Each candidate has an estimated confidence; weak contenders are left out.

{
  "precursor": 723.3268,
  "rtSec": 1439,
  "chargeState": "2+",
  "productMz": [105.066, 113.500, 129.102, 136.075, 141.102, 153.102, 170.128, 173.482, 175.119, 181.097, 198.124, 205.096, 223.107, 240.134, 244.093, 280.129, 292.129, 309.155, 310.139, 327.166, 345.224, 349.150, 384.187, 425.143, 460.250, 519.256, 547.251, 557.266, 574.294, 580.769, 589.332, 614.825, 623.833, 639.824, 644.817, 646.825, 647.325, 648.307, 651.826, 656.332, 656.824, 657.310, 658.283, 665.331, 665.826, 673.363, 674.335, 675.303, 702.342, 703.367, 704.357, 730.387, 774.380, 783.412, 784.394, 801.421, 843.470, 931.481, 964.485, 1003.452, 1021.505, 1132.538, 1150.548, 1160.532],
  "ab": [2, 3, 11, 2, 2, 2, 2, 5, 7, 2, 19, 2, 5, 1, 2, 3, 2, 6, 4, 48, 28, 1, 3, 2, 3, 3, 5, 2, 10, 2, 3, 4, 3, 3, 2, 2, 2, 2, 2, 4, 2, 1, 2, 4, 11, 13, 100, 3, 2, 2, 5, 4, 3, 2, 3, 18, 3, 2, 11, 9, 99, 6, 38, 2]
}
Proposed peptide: S(+79.97)KEGYQVNDGIR
How sure: almost certain
Theoretical neutral mass: 1444.6348 Da; Error: +3.0 ppm; From protein: Translation initiation factor IF-3 (infC, A0A9E6ZS41); Measured neutral mass: 1444.639 Da; Order not fixed by the main ion series: G10-I11
Peak annotations:
  136.075 immonium Y
  175.119 y1
  198.124 b2-H3PO4
  292.129 internal YQ
  327.166 b3-H3PO4
  345.224 y3
  349.150 internal GYQ
  384.187 b4-H3PO4
  425.143 b3
  460.250 y4
  547.251 b5-H3PO4
  557.266 y5-NH3
  574.294 y5
  639.824 y11 2+
  656.332 y6-NH3
  673.363 y6
  674.335 prec-H3PO4 2+
  675.303 b6-H3PO4
  774.380 b7-H3PO4
  783.412 y7-H2O
  784.394 y7-NH3
  801.421 y7
  964.485 y8
  1003.452 b9-H3PO4
  1021.505 y9
  1132.538 y10-H2O
  1150.548 y10

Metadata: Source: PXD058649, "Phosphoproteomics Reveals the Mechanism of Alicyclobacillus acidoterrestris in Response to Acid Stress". Source organism: Alicyclobacillus acidoterrestris. The sample: material: cells; medium: AAM medium. The peptides result from digestion with trypsin. Instrument: Q Exactive HF, HCD.